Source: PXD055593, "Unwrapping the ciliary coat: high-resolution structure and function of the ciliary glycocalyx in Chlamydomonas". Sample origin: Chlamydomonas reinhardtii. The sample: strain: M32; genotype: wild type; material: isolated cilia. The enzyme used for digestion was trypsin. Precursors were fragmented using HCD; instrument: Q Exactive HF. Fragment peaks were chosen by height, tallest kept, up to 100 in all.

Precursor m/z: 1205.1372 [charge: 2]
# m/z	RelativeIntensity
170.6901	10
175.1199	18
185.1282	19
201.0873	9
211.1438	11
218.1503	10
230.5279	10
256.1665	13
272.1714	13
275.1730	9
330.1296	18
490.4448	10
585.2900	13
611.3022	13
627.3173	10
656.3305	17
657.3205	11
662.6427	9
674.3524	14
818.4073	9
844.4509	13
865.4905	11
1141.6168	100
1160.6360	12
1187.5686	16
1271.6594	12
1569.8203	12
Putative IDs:
1. LAAAEEALAGLQGGELAAVQEQAAK (probable, 90%)
Mods: none | Formula: C103H173N29O37 | Theoretical neutral mass: 2408.2547 Da | Precursor error: +2.1 ppm | Explained intensity: 39% | Species: Chlamydomonas reinhardtii | Order not shown by the fragments: L1-A2, A4-E6, L8-A9, G10-Q12, G13-A17, A18-V19, Q20-A23, A24-K25
Peak identities: 218.1503 (y2 +AK); 674.3524 (y6); 844.4509 (y8 +AV); 1271.6594 (y13); 1569.8203 (y16 +GLQ); 185.1282 (b2 +LA); 256.1665 (b3 +A); 585.2900 (b6 +AEE); 656.3305 (b7 +A); 657.3205 (y6-NH3); 627.3173 (y13-H2O 2+); 330.1296 (internal AEE)